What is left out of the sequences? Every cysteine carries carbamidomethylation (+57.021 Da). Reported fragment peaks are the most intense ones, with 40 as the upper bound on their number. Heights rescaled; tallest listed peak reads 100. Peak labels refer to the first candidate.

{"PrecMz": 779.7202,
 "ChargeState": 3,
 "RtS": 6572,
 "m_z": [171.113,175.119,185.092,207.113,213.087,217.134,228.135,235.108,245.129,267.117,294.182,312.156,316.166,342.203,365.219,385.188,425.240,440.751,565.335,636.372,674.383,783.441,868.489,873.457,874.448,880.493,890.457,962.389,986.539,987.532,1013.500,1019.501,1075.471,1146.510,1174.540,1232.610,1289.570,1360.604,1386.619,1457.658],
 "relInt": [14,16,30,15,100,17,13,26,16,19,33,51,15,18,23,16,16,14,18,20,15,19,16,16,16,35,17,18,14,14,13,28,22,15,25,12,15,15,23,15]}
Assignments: y2 at 294.182, y3 at 365.219, y5 at 565.335, y6 at 636.372, y7 at 783.441, y8 at 880.493, y8^2 at 440.751, y18^2 at 1013.500, b2 at 213.087, b3 at 312.156, b4 at 425.240, b12 at 1386.619, b13 at 1457.658, a2 at 185.092, internal-PF-CO at 217.134, internal-PF at 245.129, internal-APF at 316.166, internal-LID at 342.203
Peptide: PDVLIDREMSDDAPFASLAFK
ID confidence: secure, 99%
Modified residues: none
Calculated mass: 2336.1358 Da
Mass error: +1.2 ppm
Share of listed intensity explained: 56%
Bonds covered: 10 of 20
Protein: Elongation factor G (fusA, D5RDY1)
Residues whose order the peaks leave open: P1-D2, I5-D12, S17-L18, F20-K21

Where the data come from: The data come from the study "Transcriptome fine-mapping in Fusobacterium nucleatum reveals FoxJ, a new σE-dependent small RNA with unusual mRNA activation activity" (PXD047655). Sample species: Fusobacterium nucleatum subsp. nucleatum ATCC 23726. Conditions of this sample: strain: ATCC 23726; material: cells; genome: NZ_CP028109.1. Proteins were proteolysed with trypsin. Spectra were recorded on Orbitrap Fusion using HCD fragmentation.